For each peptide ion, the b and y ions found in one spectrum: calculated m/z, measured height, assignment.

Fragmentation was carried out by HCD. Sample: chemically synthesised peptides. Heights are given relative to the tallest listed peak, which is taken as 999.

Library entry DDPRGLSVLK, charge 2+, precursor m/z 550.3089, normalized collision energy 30
(435.282 999) "y8^2+"
(147.113 61) "y1"
(840.421 37) "b8"
(260.197 34) "y2"
(953.505 24) "b9"
(492.795 14) "y9^2+"
(741.353 8) "b7"
(616.403 5) "y6"
(371.180 3) "b7^2+"
(446.297 3) "y4"
(420.714 3) "b8^2+"
(869.557 2) "y8"
(359.265 2) "y3"
(231.061 2) "b2"
(654.321 1) "b6"

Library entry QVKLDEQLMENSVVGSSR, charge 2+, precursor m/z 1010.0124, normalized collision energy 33
(1065.499 999) "y10"
(896.449 806) "y16^2+"
(1178.583 786) "y11"
(406.204 785) "y4"
(934.459 741) "y9"
(505.273 605) "y5"
(1306.642 500) "y12"
(1435.685 492) "y13"
(1550.712 430) "y14"
(691.373 405) "y7"
(805.416 392) "y8"
(175.119 149) "y1"
(349.183 130) "y3"
(1663.796 125) "y15"
(228.134 125) "b2"
(262.151 84) "y2"

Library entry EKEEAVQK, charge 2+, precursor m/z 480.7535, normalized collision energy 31
(703.362 999) "y6"
(147.113 632) "y1"
(258.145 440) "b2"
(574.320 362) "y5"
(445.277 296) "y4"

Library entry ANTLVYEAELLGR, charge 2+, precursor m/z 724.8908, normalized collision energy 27
(950.494 999) "y8"
(1049.563 553) "y9"
(287.135 309) "b3"
(787.431 249) "y7"
(658.388 196) "y6"
(400.219 186) "b4"
(232.140 137) "y2"
(1162.647 134) "y10"
(186.087 120) "b2"
(499.287 97) "b5"
(587.351 83) "y5"
(458.309 78) "y4"
(345.224 69) "y3"
(1263.694 62) "y11"
(175.119 20) "y1"
(662.351 16) "b6"
(991.473 11) "b9"
(791.393 10) "b7"
(475.751 8) "y8^2+"
(1104.557 8) "b10"
(862.430 8) "b8"
(632.351 6) "y11^2+"
(525.285 5) "y9^2+"
(1217.641 4) "b11"
(581.827 4) "y10^2+"

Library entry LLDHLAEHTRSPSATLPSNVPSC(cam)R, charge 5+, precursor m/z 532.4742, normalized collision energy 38
(519.234 999) "y4"
(175.119 209) "y1"
(815.421 205) "b15^2+"
(422.182 200) "y3"
(260.121 170) "y4^2+"
(764.897 106) "b14^2+"
(871.963 75) "b16^2+"
(479.261 65) "b4"
(592.345 64) "b5"
(335.150 44) "y2"
(729.378 41) "b13^2+"
(618.303 38) "y5"
(792.425 36) "b7"
(644.819 35) "y12^2+"
(663.382 31) "b6"
(240.134 29) "b4^2+"
(515.261 29) "y9^2+"
(227.175 22) "b2"
(543.950 20) "b15^3+"
(510.267 17) "b14^3+"
(732.346 15) "y6"
(342.202 14) "b3"

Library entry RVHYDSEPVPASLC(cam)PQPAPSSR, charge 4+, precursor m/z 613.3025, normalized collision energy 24
(614.326 999) "y6"
(839.437 338) "y8"
(420.222 239) "y8^2+"
(542.265 219) "b9^2+"
(806.383 200) "b14^2+"
(1083.522 190) "b9"
(492.730 187) "b8^2+"
(612.961 164) "b16^3+"
(669.826 162) "b12^2+"
(684.340 142) "y13^2+"
(626.309 109) "b11^2+"
(446.236 108) "y4"
(887.401 97) "b7"
(726.367 79) "b13^2+"
(307.666 69) "y6^2+"
(500.237 59) "y9^2+"
(444.204 57) "b7^2+"
(999.468 35) "y9"
(590.791 24) "b10^2+"
(918.939 22) "b16^2+"
(175.119 21) "y1"
(671.326 20) "b5"
(1451.728 16) "b13"
(742.384 16) "y7"
(556.299 14) "b4"
(1251.612 13) "b11"
(393.236 13) "b3"
(517.273 12) "y5"
(223.622 12) "y4^2+"
(394.196 12) "b10^3+"
(446.886 11) "b12^3+"
(782.401 10) "y15^2+"